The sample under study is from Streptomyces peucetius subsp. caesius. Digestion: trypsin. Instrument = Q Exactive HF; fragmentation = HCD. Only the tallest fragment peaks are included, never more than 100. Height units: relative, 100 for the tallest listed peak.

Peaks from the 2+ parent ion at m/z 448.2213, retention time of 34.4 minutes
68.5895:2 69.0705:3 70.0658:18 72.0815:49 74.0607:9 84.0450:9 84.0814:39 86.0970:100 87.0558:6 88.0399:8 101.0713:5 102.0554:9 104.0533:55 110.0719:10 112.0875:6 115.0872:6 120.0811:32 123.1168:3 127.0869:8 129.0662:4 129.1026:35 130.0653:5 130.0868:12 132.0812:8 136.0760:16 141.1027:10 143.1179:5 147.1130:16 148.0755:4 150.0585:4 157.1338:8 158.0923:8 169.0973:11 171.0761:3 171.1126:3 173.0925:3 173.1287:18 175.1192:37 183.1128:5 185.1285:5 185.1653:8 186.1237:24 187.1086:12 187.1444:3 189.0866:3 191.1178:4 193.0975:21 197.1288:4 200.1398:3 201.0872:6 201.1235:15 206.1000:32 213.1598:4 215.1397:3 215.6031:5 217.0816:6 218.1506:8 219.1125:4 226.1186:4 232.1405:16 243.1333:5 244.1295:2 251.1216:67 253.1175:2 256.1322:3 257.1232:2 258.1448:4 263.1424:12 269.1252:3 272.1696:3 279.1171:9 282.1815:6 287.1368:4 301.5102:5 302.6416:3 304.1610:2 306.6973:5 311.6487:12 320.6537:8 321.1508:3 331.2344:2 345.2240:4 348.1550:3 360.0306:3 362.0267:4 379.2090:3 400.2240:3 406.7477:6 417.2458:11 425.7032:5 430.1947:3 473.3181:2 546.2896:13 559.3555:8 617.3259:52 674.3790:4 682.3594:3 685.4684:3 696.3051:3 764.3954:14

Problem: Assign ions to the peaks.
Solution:
175.1192  y1
304.1610  y2
417.2458  y3
546.2896  y4
617.3259  y5
764.3954  y6
279.1171  b2
158.0923  y1-NH3
287.1368  y2-NH3
400.2240  y3-NH3
251.1216  a2
348.1550  int FAE
84.0450  imm E-H2O
86.0970  imm L/I
102.0554  imm E
104.0533  imm M
112.0875  imm R-NH3
120.0811  imm F

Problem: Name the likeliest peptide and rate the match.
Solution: MFAEIER [99%]

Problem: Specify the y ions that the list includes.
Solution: y1, y2, y3, y4, y5 and y6.

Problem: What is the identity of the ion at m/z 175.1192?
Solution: Ion: y1. m/z: 175.1192. Corresponds to the last residue (R), charge 1+.

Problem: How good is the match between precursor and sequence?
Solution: The expected m/z is 448.2207, making the error +1.2 ppm.

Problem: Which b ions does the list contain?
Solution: b2.